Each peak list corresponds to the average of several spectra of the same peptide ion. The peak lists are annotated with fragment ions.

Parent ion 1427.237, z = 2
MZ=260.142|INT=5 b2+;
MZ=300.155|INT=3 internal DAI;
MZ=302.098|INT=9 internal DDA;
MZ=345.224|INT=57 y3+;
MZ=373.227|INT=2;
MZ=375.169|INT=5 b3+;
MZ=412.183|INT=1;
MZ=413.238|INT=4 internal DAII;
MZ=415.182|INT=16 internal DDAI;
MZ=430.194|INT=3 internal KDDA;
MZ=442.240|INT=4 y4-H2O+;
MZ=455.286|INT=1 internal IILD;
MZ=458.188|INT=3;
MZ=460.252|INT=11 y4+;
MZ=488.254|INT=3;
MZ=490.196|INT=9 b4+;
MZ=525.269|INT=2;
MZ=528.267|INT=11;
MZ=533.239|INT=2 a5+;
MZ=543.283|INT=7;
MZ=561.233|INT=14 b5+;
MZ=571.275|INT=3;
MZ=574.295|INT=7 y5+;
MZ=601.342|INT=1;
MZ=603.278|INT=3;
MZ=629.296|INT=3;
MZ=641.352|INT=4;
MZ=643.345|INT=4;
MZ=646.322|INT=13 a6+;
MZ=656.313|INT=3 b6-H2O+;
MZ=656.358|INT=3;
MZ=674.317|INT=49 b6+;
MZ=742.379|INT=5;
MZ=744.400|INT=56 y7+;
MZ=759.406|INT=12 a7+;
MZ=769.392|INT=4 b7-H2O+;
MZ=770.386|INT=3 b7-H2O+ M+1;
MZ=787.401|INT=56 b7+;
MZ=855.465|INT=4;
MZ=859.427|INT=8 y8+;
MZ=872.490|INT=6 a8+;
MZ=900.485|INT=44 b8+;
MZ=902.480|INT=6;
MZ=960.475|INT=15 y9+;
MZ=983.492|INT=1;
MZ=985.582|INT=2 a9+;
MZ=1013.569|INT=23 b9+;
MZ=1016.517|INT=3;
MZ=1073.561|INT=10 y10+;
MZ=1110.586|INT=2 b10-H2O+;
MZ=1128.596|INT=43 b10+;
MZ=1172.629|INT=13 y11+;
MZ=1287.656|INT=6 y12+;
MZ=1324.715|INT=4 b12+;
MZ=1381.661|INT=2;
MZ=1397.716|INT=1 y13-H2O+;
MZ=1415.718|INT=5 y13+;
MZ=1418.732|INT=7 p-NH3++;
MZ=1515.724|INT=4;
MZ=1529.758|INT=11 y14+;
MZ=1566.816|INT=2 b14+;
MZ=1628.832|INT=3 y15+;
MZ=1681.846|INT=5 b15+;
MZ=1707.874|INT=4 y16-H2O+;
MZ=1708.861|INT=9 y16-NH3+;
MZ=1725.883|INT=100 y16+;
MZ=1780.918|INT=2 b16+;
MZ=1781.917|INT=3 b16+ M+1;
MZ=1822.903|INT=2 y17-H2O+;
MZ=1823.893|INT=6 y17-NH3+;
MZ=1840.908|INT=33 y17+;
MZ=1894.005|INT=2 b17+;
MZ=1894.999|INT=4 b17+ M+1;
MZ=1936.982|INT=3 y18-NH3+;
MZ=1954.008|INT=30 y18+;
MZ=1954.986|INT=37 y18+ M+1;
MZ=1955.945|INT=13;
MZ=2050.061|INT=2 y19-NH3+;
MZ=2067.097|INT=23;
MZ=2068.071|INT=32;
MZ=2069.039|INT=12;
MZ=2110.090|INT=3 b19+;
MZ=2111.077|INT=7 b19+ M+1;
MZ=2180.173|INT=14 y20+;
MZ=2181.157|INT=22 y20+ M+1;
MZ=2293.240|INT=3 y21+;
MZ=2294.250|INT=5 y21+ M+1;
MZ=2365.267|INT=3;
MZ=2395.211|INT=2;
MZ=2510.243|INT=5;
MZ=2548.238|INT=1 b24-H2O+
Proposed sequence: MKDDAIIILDPVNQDVITDGLNN[Deamidated]GIR
Posterior probability: 99%
PTMs: deamidation on N23
Formula: C122H205N33O43S
Bond coverage: 21 of 25
Source protein: Aspartate-semialdehyde dehydrogenase (asd, P0A9Q9)
Protein's organism: Escherichia coli

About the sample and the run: Sample origin: Escherichia coli. The method of fragmentation was HCD.